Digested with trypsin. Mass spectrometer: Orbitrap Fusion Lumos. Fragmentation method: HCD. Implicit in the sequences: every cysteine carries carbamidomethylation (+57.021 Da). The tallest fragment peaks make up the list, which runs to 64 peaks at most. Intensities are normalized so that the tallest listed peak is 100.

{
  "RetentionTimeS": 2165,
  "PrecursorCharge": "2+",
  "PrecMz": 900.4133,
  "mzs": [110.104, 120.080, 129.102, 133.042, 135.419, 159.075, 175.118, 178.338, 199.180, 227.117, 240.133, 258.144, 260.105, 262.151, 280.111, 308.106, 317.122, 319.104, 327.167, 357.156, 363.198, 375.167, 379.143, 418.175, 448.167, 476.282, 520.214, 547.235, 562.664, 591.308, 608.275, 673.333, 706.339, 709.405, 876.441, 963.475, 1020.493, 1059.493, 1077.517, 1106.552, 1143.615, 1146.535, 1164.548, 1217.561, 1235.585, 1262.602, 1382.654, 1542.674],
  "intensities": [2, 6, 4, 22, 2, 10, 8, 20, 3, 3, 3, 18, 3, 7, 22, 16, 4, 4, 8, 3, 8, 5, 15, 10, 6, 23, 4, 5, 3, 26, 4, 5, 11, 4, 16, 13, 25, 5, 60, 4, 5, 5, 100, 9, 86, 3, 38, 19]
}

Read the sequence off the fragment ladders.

The precursor ion at m/z 900.4133 carries charge 2+, so its neutral mass is 1798.812 Da.

Starting from water plus a proton (19.018), the y series reads from the C-terminus:
y1 175.118: +156.100 = R
y2 262.151: +87.033 = S
y3 363.198: +101.047 = T
y4 476.282: +113.084 = L/I
y5 591.308: +115.026 = D
y6 706.339: +115.031 = D
y8 876.441: +170.102 = a gap, perhaps A + V, or G + L/I
y9 963.475: +87.034 = S
y10 1020.493: +57.018 = G
y11 1077.517: +57.024 = G
y12 1164.548: +87.031 = S
y13 1235.585: +71.037 = A
y14 1382.654: +147.069 = F
y15 1542.674: +160.020 = C(+57.02)
From the final y ion to the full peptide (MH+): 257.15 = a gap, perhaps E + K, or R + T

From a start of one proton (1.007), the b ions read from the N-terminal end:
b2 159.075: +158.068 = a gap, perhaps A + S, or G + T
b3 258.144: +99.069 = V
b4 418.175: +160.031 = C(+57.02)

Combined: [gap 158.068]VCFASGGS[gap 170.102]DDLTSR. These steps give only the mass of each gap. L is written for L/I.

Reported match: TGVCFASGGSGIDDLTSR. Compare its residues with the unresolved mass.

TG accounts for the 158.068 gap (calc. 158.069).
GI accounts for the 170.102 gap (calc. 170.106).
The peptide's calculated mass is 1798.816 Da.

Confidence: 99%
Assignments: 175.118 y1, 262.151 y2, 363.198 y3, 476.282 y4, 591.308 y5, 706.339 y6, 876.441 y8, 963.475 y9, 1020.493 y10, 1077.517 y11, 1164.548 y12, 1235.585 y13, 1382.654 y14, 1542.674 y15, 159.075 b2, 258.144 b3, 418.175 b4, 1146.535 y12-H2O, 240.133 b3-H2O, 547.235 b5-H2O, 260.105 internal VC, 280.111 internal CF-CO, 308.106 internal CF, 379.143 internal CFA, 120.080 F immonium, 133.042 C(cam) immonium